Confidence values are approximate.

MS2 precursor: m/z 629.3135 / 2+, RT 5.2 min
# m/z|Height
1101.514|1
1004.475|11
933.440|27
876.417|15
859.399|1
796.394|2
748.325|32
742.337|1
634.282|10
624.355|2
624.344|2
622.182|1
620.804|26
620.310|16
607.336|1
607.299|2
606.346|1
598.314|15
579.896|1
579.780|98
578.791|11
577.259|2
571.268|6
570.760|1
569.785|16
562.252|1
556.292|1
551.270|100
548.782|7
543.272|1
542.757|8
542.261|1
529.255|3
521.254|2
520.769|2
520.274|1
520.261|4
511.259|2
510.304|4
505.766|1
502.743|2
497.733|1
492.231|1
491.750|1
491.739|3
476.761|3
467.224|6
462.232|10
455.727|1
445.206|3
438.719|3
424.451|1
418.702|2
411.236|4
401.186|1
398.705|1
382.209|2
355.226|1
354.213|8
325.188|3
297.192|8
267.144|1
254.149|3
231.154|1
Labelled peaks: {"y4": 462.232, "y5 +D": 577.259, "y6 +G": 634.282, "y7 +N": 748.325, "y8 +K": 876.417, "y8 2+": 438.719, "y9 +G": 933.440, "y9 2+": 467.224, "y10 +A": 1004.475, "y10 2+": 502.743, "y11 2+ +P": 551.270, "y12 2+ +G": 579.780, "b3 +VGP": 254.149, "b4 +A": 325.188, "b5 +G": 382.209, "b6 +K": 510.304, "b7 +N": 624.344, "b9 +GD": 796.394, "b9 2+": 398.705, "b12 2+ +RGE": 569.785, "y4-NH3": 445.206, "y8-NH3": 859.399, "y11-H2O 2+": 542.261, "y11-NH3 2+": 542.757, "y12-NH3 2+": 571.268, "a4": 297.192, "a5": 354.213, "precursor-H2O 2+": 620.310, "precursor-NH3 2+": 620.804}
Proposed peptide: VGPAGKNGDRGET, probability 99%
Modified residues: none
Molecular formula: C50H84N18O20
Monoisotopic mass: 1256.6109 Da
Mass error: +1.2 ppm
Explained intensity: 83%
Backbone bonds with an ion: 10 of 12
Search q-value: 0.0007
From protein: Collagen alpha-1(I) chain (Col1a1, P11087)
Protein's organism: Mus musculus
Neutral mass: 1256.612 Da
Residues the ladder does not order: R10-E12

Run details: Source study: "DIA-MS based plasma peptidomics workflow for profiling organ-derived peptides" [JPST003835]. Organism of origin: Mus musculus. Recorded for this sample: material: plasma; extract: endogenous peptide extract. Enzyme field: none; sample not digested. The measurements were made on timsTOF HT.